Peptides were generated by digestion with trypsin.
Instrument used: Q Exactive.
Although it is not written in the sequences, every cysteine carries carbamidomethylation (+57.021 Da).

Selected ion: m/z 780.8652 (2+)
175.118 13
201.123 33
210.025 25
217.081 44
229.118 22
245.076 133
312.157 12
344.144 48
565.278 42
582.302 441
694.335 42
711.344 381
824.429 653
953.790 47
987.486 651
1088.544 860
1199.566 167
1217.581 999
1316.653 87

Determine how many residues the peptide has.
It contains 12 residues.

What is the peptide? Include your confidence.
DEVETYIEPYFR
Reliability: high, 99%

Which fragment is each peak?
y1: 175.118
internal-EV-CO: 201.123
a2: 217.081
internal-EV: 229.118
b2: 245.076
b3: 344.144
y4-NH3: 565.278
y4: 582.302
y5: 711.344
y6: 824.429
y7: 987.486
y8: 1088.544
y9-H2O: 1199.566
y9: 1217.581
y10: 1316.653